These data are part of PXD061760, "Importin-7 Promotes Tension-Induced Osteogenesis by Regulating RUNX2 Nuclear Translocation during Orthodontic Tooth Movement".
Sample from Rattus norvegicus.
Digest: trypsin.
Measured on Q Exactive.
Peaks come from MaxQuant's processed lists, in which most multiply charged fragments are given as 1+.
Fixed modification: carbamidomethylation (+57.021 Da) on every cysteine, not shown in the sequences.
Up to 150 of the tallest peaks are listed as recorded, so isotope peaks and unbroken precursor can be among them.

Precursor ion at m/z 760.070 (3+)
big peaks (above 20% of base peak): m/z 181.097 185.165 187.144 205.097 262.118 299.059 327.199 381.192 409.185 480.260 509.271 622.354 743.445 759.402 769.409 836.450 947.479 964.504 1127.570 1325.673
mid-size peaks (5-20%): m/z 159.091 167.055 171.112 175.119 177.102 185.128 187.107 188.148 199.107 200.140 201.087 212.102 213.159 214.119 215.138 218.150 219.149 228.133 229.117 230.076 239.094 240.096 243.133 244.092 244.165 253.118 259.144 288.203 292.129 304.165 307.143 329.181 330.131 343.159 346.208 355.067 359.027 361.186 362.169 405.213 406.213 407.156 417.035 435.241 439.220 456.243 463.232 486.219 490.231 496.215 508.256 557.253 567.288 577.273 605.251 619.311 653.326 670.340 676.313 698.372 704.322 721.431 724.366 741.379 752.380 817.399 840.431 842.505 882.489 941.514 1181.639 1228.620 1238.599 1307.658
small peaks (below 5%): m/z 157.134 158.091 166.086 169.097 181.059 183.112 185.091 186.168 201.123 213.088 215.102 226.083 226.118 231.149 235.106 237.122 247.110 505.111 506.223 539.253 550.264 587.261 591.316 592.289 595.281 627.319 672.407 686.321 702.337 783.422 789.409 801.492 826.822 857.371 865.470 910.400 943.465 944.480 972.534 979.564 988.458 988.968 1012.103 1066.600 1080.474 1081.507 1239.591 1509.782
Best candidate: LVNLEEALAPTYQDVLYQAK
Confidence: 98%
Mods: none
Theoretical neutral mass: 2277.1893 Da
Backbone bonds with an ion: 15 of 19
Source protein: IQ motif containing GTPase activating protein 1 (Iqgap1, A0A8I6AJK7)
Residues: 366-385
Species: Rattus norvegicus
Neutral mass: 2277.188 Da
Cleavage: one end was not made by the enzyme
Residues the ladder does not order: L1-V2, L4-E6, A19-K20
Matched peaks: 218.150: y2, 346.208: y3, 509.271: y4, 622.354: y5, 721.431: y6, 836.450: y7, 964.504: y8, 1127.570: y9, 1228.620: y10, 1325.673: y11, 1509.782: y13, 213.159: b2, 327.199: b3, 698.372: b6, 769.409: b7, 882.489: b8, 200.140: y2-18, 201.123: y2-17, 329.181: y3-17, 947.479: y8-17, 1307.658: y11-18, 752.380: b7-17, 865.470: b8-17, 185.165: a2, 330.131: internal EEA, 343.159: internal QDV, 362.169: internal PTY, 405.213: internal LYQ, 407.156: internal YQD, 456.243: internal VNLE, 486.219: internal NLEE, 490.231: internal PTYQ, 506.223: internal YQDV, 605.251: internal PTYQD, 704.322: internal PTYQDV, 186.168: a2+i